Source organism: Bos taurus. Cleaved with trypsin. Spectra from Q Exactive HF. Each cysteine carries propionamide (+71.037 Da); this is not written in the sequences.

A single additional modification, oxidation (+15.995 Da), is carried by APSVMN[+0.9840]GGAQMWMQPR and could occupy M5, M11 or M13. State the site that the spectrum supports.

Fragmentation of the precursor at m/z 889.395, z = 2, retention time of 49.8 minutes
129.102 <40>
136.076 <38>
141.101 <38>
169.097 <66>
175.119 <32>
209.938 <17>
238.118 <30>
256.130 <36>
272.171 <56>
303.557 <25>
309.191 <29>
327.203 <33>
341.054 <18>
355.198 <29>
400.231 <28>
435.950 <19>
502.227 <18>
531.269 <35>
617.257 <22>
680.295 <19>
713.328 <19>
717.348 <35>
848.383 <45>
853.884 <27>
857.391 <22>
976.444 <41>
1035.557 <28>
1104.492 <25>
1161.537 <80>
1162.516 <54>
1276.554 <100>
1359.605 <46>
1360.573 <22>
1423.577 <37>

With the modification at M5, the peptide reads APSVM[+15.9949]N[+0.9840]GGAQMWMQPR. M5, not M11, is consistent with y(6)+ at 848.383, y(10)+ at 1161.537 and y(11)+ at 1276.554. For y(6)+ at 848.383, y(10)+ at 1161.537 and y(11)+ at 1276.554, M5 gives a match and placement on M13 gives none.

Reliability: 98%
Assignments: 141.101 -> a(2)+; 169.097 -> b(2)+; 175.119 -> y(1)+; 238.118 -> b(3)-H2O+; 256.130 -> b(3)+; 272.171 -> y(2)+; 327.203 -> a(4)+; 355.198 -> b(4)+; 400.231 -> y(3)+; 502.227 -> b(5)+; 531.269 -> y(4)+; 617.257 -> b(6)+; 717.348 -> y(5)+; 848.383 -> y(6)+; 853.884 -> y(15)++; 857.391 -> parent-CH4SO++; 976.444 -> y(7)+; 1104.492 -> y(9)+; 1161.537 -> y(10)+; 1276.554 -> y(11)+; 1423.577 -> y(12)+